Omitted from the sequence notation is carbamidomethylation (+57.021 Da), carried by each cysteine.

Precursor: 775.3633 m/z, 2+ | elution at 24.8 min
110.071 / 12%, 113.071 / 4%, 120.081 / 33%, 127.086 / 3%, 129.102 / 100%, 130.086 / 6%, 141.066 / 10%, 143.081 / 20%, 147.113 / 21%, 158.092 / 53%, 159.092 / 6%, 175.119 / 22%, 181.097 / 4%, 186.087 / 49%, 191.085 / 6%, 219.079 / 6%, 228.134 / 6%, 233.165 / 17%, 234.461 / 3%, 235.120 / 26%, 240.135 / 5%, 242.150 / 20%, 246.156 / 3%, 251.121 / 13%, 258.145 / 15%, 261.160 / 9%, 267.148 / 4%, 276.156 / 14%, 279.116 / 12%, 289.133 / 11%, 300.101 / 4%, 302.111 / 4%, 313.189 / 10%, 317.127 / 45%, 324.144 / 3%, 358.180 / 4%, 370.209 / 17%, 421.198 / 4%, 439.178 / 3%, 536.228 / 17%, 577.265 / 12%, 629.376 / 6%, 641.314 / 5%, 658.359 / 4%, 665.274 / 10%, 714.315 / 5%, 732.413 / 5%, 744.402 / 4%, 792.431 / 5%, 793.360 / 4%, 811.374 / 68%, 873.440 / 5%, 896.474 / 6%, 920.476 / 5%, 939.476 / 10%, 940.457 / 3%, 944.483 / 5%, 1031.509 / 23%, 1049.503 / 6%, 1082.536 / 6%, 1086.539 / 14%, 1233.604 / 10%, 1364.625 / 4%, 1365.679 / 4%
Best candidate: NAMFFKPHWDEK, probability 99%
Theoretical neutral mass: 1548.7184 Da
Precursor error: -4.1 ppm
Cleavages seen: 9 of 11
Source protein: Serpin H1 (SERPINH1, P50454)
Taxon: Homo sapiens
Stretches of unproven order: N1-A2, W9-D10
Peaks accounted for: 110.071 (imm. H), 120.081 (imm. F), 129.102 (y1-18), 130.086 (y1-17), 147.113 (y1), 158.092 (a2), 159.092 (imm. W), 186.087 (b2), 235.120 (internal PH), 251.121 (internal MF-28), 258.145 (y2-18), 276.156 (y2), 279.116 (internal MF), 289.133 (a3), 300.101 (b3-17), 302.111 (internal WD), 317.127 (b3), 324.144 (internal HW), 421.198 (internal PHW), 536.228 (internal PHWD), 577.265 (y4), 714.315 (y5), 793.360 (y6-18), 811.374 (y6), 939.476 (y7), 1086.539 (y8), 1233.604 (y9)

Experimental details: The sample derives from Homo sapiens. Recorded for this sample: material: lung tissue; clinical group: lung squamous cell carcinoma tumor; method: label-free LC-MS/MS, Q Exactive, basic reversed-phase fractionation; fraction: bRPLC fraction 02. Fragmentation method: HCD.